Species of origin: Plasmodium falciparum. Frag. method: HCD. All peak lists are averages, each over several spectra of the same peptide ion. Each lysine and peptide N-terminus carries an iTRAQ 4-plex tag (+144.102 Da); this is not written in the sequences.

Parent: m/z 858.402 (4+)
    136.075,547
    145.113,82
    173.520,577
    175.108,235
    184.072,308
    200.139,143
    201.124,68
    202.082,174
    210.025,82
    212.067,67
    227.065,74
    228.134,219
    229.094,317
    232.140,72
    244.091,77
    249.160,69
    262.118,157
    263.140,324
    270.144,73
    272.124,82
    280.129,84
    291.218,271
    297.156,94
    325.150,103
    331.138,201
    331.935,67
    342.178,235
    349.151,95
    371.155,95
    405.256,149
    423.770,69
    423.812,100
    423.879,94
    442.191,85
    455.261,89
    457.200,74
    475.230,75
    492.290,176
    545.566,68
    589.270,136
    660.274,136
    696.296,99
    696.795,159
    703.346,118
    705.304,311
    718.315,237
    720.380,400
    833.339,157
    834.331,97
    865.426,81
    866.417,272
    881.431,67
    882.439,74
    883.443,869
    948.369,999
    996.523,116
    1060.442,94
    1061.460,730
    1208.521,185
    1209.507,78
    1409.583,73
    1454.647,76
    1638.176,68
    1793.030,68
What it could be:
1. SENNEDDIFNSILNNIDDNNIYNNSNK | very high
Mods: only the fixed ones | Chemical formula: C137[13C]6H220N40[15N]2O56
Marked peaks: {"948.369": "b7", "883.443": "y6", "1061.460": "b8", "136.075": "imm(Y)", "720.380": "y5", "229.094": "internal-NN", "184.072": "internal-NS-H2O", "866.417": "y6-NH3", "291.218": "y1", "718.315": "b5", "342.178": "internal-LNN", "228.134": "internal-LN", "331.138": "internal-FNS-H2O", "1208.521": "b9", "492.290": "y3", "202.082": "internal-NS", "262.118": "internal-FN", "833.339": "b6", "405.256": "y2", "200.139": "internal-LN-CO", "589.270": "b4", "703.346": "y5-NH3", "996.523": "y7", "834.331": "b6 M+1", "349.151": "internal-FNS", "455.261": "internal-ILNN", "865.426": "y6-H2O", "1209.507": "b9 M+1", "244.091": "internal-EN", "1454.647": "y11", "475.230": "b3", "457.200": "internal-NNID", "1409.583": "b11", "232.140": "b1", "201.124": "internal-SI"}